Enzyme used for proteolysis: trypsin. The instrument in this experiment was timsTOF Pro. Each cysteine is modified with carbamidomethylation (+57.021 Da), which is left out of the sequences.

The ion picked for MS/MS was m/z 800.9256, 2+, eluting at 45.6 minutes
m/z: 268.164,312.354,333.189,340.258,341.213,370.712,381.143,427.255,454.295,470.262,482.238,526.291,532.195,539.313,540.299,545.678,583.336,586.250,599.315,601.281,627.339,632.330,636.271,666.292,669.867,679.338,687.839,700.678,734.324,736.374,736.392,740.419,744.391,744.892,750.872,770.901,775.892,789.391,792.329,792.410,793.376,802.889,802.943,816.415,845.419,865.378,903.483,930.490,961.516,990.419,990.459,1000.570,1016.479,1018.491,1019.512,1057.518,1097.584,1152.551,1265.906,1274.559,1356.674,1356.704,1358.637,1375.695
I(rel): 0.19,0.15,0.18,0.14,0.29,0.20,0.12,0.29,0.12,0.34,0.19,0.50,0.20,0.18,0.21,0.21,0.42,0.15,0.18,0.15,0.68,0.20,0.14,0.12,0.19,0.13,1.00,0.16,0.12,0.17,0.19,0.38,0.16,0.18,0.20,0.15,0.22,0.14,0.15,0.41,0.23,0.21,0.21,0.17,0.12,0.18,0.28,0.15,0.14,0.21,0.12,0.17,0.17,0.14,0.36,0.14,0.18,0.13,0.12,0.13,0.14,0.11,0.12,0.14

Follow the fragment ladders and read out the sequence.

Precursor record: m/z 800.9256 | charge 2+ | neutral mass 1599.837 Da.

y ladder, read from the C-terminal end, beginning with water plus a proton (19.018):
y(n) 526.291: +507.273 = unidentified residues
y(n) 627.339: +101.048 = T
y(n) 740.419: +113.080 = L/I
y(n) 903.483: +163.064 = Y
Remainder from the last y ion to MH+: 697.36 = unidentified residues

b-ion series, N-terminus onward, starting at 1.007 (a proton):
b(n) 340.258: +339.251 = unidentified residues
b(n) 454.295: +114.037 = N
b(n) 583.336: +129.041 = E

The complement of y 903.483 lies 115.03 from b 583.336: a gap consistent with D

These steps get as far as {339.251}NE{115.03}YLT{507.273}, leaving the gaps open. Any L could be I.

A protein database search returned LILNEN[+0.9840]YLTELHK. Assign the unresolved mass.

339.251: LIL, 339.252 by calculation
115.03: N[+0.9840], 115.027 by calculation
507.273: ELHK, 507.281 by calculation
Its calculated mass is 1599.851 Da, and the precursor gives 1599.837.

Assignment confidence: almost certain
Fragment matches: {"687.84": "y(11)^2", "627.34": "y(5)", "526.29": "y(4)", "583.34": "b(5)", "792.41": "precursor-NH3^2", "740.42": "y(6)", "341.21": "internal-ILN", "903.48": "y(7)", "370.71": "y(6)^2", "744.89": "y(12)^2 M+1", "744.39": "y(12)^2", "340.26": "b(3)", "1356.67": "y(11)-H2O", "454.30": "b(4)"}